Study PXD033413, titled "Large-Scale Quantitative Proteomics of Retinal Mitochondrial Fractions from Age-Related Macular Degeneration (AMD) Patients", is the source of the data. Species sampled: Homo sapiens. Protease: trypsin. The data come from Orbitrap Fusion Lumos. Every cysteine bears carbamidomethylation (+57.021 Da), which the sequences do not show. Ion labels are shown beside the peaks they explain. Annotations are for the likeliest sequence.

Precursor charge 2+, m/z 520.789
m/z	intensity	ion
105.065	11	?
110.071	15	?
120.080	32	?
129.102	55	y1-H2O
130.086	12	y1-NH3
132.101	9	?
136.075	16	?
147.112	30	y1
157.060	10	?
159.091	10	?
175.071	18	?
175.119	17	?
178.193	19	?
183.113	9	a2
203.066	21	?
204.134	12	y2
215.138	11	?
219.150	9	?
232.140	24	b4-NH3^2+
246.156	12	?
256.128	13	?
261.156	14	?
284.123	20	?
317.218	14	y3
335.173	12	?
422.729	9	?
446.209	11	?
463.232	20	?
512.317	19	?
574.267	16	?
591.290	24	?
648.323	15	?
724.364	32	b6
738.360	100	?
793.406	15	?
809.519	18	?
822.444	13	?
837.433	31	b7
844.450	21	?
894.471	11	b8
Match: [-17.0265]-QVIREDLGK (highly likely)
Calculated mass: 1039.5662 Da
Explained intensity: 30%
Bonds covered: 3 of 8
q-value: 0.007
From protein: AarF domain-containing protein kinase 1 (ADCK1, Q86TW2)
Organism: Homo sapiens
Measured neutral mass: 1039.563 Da
Residues whose order the peaks leave open: Q1-D6